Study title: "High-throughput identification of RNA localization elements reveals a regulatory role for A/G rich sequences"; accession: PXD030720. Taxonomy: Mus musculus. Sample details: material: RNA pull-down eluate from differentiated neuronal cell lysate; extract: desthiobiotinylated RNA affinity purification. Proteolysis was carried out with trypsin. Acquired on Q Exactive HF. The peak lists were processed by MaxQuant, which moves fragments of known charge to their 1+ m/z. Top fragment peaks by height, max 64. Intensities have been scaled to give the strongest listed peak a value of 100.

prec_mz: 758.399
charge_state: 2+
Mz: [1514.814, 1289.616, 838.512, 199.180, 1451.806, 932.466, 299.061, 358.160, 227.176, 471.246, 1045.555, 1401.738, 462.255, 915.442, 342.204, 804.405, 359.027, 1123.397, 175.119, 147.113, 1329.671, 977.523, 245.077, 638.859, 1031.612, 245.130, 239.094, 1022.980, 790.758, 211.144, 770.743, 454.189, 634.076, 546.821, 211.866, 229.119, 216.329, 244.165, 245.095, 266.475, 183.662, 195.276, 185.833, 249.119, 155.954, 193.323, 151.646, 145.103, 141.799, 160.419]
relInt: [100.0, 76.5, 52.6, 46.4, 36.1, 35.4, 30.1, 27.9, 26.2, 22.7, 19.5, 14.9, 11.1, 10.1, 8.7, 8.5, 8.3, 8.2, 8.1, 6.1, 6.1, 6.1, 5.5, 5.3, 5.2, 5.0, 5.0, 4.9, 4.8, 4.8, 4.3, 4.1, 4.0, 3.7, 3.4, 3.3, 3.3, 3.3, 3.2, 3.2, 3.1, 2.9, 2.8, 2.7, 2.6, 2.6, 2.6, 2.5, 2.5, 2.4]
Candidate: ILDEIQDNLSEVK, very strong, 99%
PTMs: none | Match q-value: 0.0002 | Neutral mass: 1514.783 Da | Residues the ladder does not order: D7-L9, S10-V12
Identified fragments: y1 at 147.113 | y4 at 462.255 | y7 at 804.405 | y8 at 932.466 | y9 at 1045.555 | y11 at 1289.616 | b2 at 227.176 | b3 at 342.204 | b4 at 471.246 | y8-17 at 915.442 | a2 at 199.180 | internal LD at 229.119 | internal DE at 245.077 | internal LDE at 358.160